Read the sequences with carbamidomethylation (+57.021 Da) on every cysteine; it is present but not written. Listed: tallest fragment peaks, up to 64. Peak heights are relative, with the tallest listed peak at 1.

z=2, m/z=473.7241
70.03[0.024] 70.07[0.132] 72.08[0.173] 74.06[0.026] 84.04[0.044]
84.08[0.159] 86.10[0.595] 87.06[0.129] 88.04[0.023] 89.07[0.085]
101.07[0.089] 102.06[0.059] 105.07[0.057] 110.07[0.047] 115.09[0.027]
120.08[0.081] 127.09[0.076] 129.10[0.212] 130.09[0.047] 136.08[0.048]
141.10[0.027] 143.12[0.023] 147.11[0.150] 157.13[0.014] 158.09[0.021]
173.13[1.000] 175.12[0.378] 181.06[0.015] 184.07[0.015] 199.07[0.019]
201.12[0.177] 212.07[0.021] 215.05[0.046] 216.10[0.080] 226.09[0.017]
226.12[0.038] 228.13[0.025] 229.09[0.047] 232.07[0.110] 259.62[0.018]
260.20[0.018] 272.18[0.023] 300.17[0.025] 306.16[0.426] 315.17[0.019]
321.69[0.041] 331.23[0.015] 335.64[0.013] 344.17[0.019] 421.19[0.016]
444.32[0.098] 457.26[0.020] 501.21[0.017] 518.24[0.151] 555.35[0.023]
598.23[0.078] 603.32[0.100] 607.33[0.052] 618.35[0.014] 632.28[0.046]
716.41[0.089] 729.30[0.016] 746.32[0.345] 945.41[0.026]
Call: SINNPDMR
Certainty: 99%
Modifications: none | Elemental formula: C37H63N13O14S | Monoisotopic mass: 945.4338 Da | Precursor mass error: -0.2 ppm | Matched intensity: 59% | Precursor neutral mass: 945.434 Da | Stretches of unproven order: S1-I2
Marked peaks:
m/z 175.12: y_1
m/z 306.16: y_2
m/z 421.19: y_3
m/z 518.24: y_4
m/z 259.62: y_4^2
m/z 632.28: y_5
m/z 746.32: y_6
m/z 201.12: b_2
m/z 315.17: b_3
m/z 158.09: y_1-NH3
m/z 501.21: y_4-NH3
m/z 729.30: y_6-NH3
m/z 173.13: a_2
m/z 228.13: internal IN
m/z 229.09: internal NN
m/z 70.07: imm(P)
m/z 86.10: imm(L/I)
m/z 87.06: imm(N)
m/z 88.04: imm(D)

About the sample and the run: The sample derives from Mus musculus. Sample details: strain: NOD; material: pancreatic islets. Digested with trypsin. MS used: timsTOF. Fragment peaks have been charge-reduced to 1+ wherever their charge could be determined.